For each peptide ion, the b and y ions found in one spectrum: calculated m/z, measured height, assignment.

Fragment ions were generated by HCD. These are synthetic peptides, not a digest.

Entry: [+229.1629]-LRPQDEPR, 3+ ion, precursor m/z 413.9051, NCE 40
175.1190:100 y1
250.1813:5 b2(2+)
272.1717:94 y2
343.2543:20 b1
362.7370:6 b4(2+)
371.1799:3 y6(2+)
401.2143:13 y3
420.2505:48 b5(2+)
449.2305:2 y7(2+)
484.7718:8 b6(2+)
516.2413:9 y4
533.2982:2 b7(2+)
596.4081:6 b3
644.2998:4 y5
741.3526:12 y6

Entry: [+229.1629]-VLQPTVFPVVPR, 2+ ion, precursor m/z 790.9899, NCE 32
175.1190:5 y1
272.1717:20 y2
329.2386:74 b1
371.2401:4 y3
442.3227:59 b2
506.3029:2 y9(2+)
567.3613:17 y5
570.3813:100 b3
667.4340:1 b4
714.4297:11 y6
768.4817:8 b5
813.4981:4 y7
867.5501:19 b6
914.5458:5 y8
1011.5986:99 y9
1014.6185:21 b7
1139.6571:26 y10
1210.7397:5 b9
1252.7412:45 y11
1309.8081:9 b10

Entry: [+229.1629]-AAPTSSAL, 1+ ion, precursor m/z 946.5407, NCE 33
203.1390:2 y2
290.1711:1 y3
301.2073:48 b1
372.2444:100 b2
377.2031:2 y4
469.2972:5 b3
478.2508:1 y5
570.3448:17 b4
575.3035:21 y6
646.3406:10 y7
657.3769:18 b5
744.4089:21 b6
815.4460:17 b7

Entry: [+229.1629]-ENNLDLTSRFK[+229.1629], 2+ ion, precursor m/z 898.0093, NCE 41
359.2128:49 b1
376.2757:35 y1
434.2661:2 y5(2+)
473.2557:33 b2
490.8082:26 y6(2+)
523.3442:37 y2
587.2986:49 b3
604.8636:1 y8(2+)
636.8409:8 b9(2+)
679.4453:8 y3
700.3827:21 b4
710.3751:6 b10(2+)
718.9066:10 y10(2+)
766.4773:12 y4
815.4097:100 b5
867.5250:15 y5
928.4937:20 b6
980.6090:98 y6
1029.5414:11 b7
1095.6360:20 y7
1116.5735:8 b8
1208.7201:12 y8
1272.6746:5 b9
1322.7629:10 y9
1436.8059:19 y10